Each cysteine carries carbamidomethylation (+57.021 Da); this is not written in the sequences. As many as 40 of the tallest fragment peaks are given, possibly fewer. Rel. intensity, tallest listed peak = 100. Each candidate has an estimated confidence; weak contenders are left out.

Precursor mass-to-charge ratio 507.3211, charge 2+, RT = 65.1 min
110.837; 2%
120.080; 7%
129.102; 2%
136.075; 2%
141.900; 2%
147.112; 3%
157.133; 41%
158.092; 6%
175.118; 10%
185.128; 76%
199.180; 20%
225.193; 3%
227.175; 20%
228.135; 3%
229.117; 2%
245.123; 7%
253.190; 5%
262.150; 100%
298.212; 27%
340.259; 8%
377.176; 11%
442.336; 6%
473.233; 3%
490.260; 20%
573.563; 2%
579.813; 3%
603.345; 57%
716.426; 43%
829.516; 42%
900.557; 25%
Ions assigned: 175.118 -> y1; 262.150 -> y2; 377.176 -> y3; 490.260 -> y4; 603.345 -> y5; 716.426 -> y6; 829.516 -> y7; 900.557 -> y8; 185.128 -> b2; 298.212 -> b3; 158.092 -> y1-NH3; 245.123 -> y2-NH3; 473.233 -> y4-NH3; 157.133 -> a2; 199.180 -> internal-LL-CO; 227.175 -> internal-LL; 229.117 -> internal-LD; 340.259 -> internal-LLL
Possible sequences: {"IALLLLDSR": "99%"}
Mods: none
Elemental formula: C46H84N12O13
Calculated mass: 1012.6281 Da
Mass error: -0.4 ppm
Intensity explained: 93%
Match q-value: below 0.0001
Protein match: Uncharacterized protein (HMPREF9195_01744, A0AA87NKR6)
Stretches of unproven order: none

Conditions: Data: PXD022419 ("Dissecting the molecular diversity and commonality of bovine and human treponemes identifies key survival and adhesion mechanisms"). Proteolytic enzyme: trypsin. Instrument = Q Exactive.